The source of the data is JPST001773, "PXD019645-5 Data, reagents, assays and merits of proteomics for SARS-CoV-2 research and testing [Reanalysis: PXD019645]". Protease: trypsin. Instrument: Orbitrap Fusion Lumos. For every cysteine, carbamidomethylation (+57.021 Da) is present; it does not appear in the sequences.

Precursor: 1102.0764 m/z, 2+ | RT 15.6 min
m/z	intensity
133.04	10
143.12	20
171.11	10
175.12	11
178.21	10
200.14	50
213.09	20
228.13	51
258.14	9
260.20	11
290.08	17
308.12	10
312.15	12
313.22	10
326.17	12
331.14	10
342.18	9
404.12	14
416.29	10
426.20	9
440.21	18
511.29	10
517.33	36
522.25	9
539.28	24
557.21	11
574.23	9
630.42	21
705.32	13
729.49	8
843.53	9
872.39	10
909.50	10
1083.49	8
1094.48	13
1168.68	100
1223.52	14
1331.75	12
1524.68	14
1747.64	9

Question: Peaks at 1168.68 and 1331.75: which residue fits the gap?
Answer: Taking the difference yields 163.07, in agreement with tyrosine (Y), residue mass 163.06.

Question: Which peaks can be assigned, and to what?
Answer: imm C(cam) = 133.04; a2 = 143.12; b2 = 171.11; a3 = 200.14; int PD = 213.09; b3 = 228.13; int TGV = 258.14; y2 = 260.20; int CE = 290.08; int PDI = 326.17; int GLC = 331.14; int CEN = 404.12; y4 = 416.29; int PDIN = 440.21; y5 = 517.33; int PDINV = 539.28; y6 = 630.42; y8 = 843.53; b8 = 872.39; y11 = 1168.68; y12 = 1331.75

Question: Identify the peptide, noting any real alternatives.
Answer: AVGLCENQYPDINVITGVLK
ID confidence: very strong, 99%
Also possible: none found

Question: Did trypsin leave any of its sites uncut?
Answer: No missed sites.

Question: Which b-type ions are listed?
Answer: b2, b3 and b8.

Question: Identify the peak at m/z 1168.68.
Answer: The ion observed at m/z 1168.68 is y11. It represents the last 11 residues (PDINVITGVLK), charge 1+.